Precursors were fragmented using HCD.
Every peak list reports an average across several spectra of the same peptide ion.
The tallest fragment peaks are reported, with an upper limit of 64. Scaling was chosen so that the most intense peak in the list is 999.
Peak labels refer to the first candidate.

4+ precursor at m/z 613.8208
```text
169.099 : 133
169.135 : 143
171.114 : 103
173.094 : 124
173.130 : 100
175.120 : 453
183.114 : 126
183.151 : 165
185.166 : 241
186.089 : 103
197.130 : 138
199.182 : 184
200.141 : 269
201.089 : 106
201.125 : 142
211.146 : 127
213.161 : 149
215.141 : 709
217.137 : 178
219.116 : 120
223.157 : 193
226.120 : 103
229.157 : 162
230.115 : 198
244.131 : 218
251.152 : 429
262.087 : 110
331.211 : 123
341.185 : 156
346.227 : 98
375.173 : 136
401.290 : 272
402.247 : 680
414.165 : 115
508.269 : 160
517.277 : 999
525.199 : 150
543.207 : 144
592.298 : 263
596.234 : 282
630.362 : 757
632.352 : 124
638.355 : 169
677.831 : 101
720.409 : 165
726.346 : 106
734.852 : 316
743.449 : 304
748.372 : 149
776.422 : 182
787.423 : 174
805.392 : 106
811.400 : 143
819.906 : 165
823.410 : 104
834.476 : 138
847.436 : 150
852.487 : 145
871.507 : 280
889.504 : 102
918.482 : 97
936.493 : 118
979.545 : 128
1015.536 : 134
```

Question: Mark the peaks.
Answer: 175.120: y1 +R, 331.211: y3 +GV, 402.247: y4 +A, 517.277: y5 +D, 630.362: y6 +I, 743.449: y7 +L, 871.507: y9 +GA, 251.152: b2 +HL, 677.831: b12^2, 734.852: b13^2 +N, 819.906: b15^2 +LG, 346.227: b3-H2O, 726.346: b13-NH3^2, 811.400: b15-NH3^2, 223.157: a2, 171.114: int LG, 173.094: int TA, 173.130: int LS-CO, 183.114: int LS-H2O, 186.089: int AN, 201.125: int LS, 230.115: int QT, 244.131: int KD, 375.173: int MKD

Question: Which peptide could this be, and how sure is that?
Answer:
1. HLLSMKDNDQTANLGALIDAGVR	99%

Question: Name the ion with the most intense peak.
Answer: The ion y5 gives the peak at m/z 517.277; it corresponds to the last 5 residues (DAGVR), charge 1+.